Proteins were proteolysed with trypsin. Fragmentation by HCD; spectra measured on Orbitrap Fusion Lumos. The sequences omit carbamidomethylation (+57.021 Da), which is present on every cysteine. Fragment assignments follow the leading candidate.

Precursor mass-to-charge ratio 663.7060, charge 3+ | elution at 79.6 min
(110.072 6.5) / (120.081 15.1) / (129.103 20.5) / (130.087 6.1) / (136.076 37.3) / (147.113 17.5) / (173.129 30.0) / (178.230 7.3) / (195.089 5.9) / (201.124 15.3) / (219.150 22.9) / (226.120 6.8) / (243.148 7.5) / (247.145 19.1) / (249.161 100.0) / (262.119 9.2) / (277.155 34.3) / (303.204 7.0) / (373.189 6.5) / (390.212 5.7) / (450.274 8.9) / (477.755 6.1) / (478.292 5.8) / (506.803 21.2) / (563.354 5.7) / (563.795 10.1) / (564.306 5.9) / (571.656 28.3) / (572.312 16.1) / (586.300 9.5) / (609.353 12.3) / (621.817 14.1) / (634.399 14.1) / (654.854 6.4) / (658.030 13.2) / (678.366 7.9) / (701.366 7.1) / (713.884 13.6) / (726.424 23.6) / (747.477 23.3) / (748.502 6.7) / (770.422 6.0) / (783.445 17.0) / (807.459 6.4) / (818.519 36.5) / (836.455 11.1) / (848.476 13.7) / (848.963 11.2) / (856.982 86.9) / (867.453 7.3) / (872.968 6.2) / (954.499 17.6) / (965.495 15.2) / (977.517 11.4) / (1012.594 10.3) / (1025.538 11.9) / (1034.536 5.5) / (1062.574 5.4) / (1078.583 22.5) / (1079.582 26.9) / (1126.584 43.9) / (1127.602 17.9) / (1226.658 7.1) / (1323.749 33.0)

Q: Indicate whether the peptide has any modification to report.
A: Negative.

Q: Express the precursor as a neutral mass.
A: The expression (m/z − 1.00728) × 3 evaluates to 1988.096 Da.

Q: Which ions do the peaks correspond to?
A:
147.11 → y1 +K
303.20 → y3 +GV
450.27 → y4 +F
563.35 → y5 +I
634.40 → y6 +A
747.48 → y7 +L
818.52 → y8 +A
478.29 → y9++ +H
1012.59 → y10 +G
506.80 → y10++
1323.75 → y13 +PVD
726.42 → y14++ +K
783.45 → y15++ +N
856.98 → y16++ +F
571.66 → y16+++
609.35 → y17+++ +I
277.16 → b2 +YI
977.52 → b8
1034.54 → b9 +G
586.30 → b10++ +H
621.82 → b11++ +A
678.37 → b12++ +L
713.88 → b13++ +A
770.42 → b14++ +I
129.10 → y1-H2O
130.09 → y1-NH3
848.48 → y16-NH3++
249.16 → a2
658.03 → precursor-NH3+++
195.09 → int. GH
243.15 → int. NK
262.12 → int. FN
390.21 → int. FNK
110.07 → imm(H)
120.08 → imm(F)
136.08 → imm(Y)

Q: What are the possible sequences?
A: {"YIFNKPVDGHALAIFGVK": "99%"}
Probable co-eluting peptide: TVTAM(ox)DVVYALK [z=2] - b2 201.12, y7 807.46, y8 954.50, y9 1025.54, y10 1126.58